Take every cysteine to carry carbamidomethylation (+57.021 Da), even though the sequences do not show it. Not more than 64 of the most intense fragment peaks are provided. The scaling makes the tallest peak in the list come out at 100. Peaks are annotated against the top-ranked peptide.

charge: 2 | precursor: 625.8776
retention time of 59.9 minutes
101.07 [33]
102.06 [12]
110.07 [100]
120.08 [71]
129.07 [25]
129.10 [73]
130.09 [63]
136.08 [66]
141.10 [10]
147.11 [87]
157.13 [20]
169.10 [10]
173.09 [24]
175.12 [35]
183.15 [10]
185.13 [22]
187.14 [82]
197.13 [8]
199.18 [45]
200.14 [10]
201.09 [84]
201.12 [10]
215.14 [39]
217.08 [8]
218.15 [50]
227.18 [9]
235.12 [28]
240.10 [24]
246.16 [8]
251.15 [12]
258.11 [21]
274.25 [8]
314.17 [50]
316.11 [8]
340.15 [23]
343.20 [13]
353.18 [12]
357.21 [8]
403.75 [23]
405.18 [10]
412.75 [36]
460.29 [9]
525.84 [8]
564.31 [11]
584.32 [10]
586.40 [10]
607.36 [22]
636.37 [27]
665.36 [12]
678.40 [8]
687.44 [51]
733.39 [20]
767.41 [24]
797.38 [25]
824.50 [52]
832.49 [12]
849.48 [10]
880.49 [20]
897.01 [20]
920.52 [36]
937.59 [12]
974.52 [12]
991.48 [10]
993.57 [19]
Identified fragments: E immonium 102.06, H immonium 110.07, y1-H2O 129.10, y1-NH3 130.09, y1 147.11, int(LA-CO) 157.13, a2 173.09, int(LA) 185.13, int(TL-CO) 187.14, int(TL-H2O) 197.13, int(IL-CO) 199.18, y2-H2O 200.14, b2 201.09, y2-NH3 201.12, int(TL) 215.14, y2 218.15, int(IL) 227.18, int(LH) 251.15, b3 314.17, int(TLAA) 357.21, y8-H2O++ 403.75, y8++ 412.75, y9-H2O++ 460.29, y10++ 525.84, b5 564.31, y6 586.40, b6 665.36, y7 687.44, y8 824.50, b8 849.48, b9 920.52, y9 937.59
Matches:
* AEILHTLAALAK (very high)
Mods: none
Elemental formula: C57H99N15O16
Calculated mass: 1249.7394 Da
Precursor mass error: +1.0 ppm
Source protein: Nuclear pore complex protein Nup205 (Nup205, Q8IQV9)
Residues: 653-664
Species: Drosophila melanogaster

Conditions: In terms of species, the sample is from Drosophila melanogaster. Sample details: material: flight muscle. Digestion enzyme: trypsin. Data were collected with HCD fragmentation on Q Exactive HF.